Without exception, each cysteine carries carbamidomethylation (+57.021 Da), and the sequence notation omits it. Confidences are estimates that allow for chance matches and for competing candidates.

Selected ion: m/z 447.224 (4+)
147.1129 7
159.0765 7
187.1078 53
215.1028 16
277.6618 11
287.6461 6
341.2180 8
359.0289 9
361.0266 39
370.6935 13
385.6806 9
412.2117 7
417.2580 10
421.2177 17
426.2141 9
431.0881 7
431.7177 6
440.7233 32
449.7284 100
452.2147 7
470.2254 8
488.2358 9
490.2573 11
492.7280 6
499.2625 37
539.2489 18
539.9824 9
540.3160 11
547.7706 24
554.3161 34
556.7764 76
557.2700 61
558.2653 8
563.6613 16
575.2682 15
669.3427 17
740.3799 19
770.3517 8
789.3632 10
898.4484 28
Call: LGTTDSVDVGTADHNRK
Certainty: 99%
Modifications: none | Matched intensity: 71% | Cleavages seen: 12 of 16 | Measured neutral mass: 1784.867 Da
Peaks accounted for:
| m/z | ion |
|---|---|
| 147.1129 | y1 |
| 159.0765 | internal-GT |
| 187.1078 | internal-SV |
| 215.1028 | internal-VD |
| 277.6618 | y4(2+) |
| 370.6935 | y6(2+) |
| 412.2117 | y7-H2O(2+) |
| 417.2580 | y3 |
| 421.2177 | y7(2+) |
| 440.7233 | y8-H2O(2+) |
| 449.7284 | y8(2+) |
| 470.2254 | b5-H2O |
| 488.2358 | b5 |
| 490.2573 | y9-H2O(2+) |
| 499.2625 | y9(2+) |
| 547.7706 | y10-H2O(2+) |
| 554.3161 | y4 |
| 556.7764 | y10(2+) |
| 558.2653 | y16(3+) |
| 575.2682 | b6 |
| 669.3427 | y5 |
| 740.3799 | y6 |
| 789.3632 | b8 |
| 898.4484 | y8 |

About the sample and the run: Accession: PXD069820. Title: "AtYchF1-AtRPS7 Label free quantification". The sample derives from Arabidopsis thaliana. Conditions of this sample: material: whole seedlings; time: 11 days old. enzyme=trypsin. Spectra were acquired by HCD fragmentation; the instrument was Orbitrap Fusion Lumos.